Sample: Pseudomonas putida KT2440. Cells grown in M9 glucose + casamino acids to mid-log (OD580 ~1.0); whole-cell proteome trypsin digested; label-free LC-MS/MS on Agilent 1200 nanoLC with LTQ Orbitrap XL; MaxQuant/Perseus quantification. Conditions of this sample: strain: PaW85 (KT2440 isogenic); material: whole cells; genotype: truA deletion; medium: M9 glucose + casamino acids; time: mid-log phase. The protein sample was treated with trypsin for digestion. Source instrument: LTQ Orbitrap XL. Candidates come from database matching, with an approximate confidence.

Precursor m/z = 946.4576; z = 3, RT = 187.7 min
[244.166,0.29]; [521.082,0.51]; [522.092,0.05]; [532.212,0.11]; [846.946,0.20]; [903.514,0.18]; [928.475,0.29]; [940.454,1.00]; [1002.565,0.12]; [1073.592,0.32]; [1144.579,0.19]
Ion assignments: 903.514: y7, 1002.565: y8, 1073.592: y9, 846.946: y14^2, 928.475: y15^2, 1144.579: y19^2, 532.212: b5-18, 940.454: precursor-18^3
Suggested sequence: EPDAHGFIDYPQQEHAVWNTLITR, probability 0.90
Precursor mass error: -2.1 ppm; Cleavages seen: 6 of 23; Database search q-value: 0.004; Protein: Phenylalanine-4-hydroxylase (phhA, Q88EH3); Protein's organism: Pseudomonas putida; Neutral mass: 2836.351 Da; Residues whose order the peaks leave open: E1-H5, G6-D9, P11-H15, W18-R24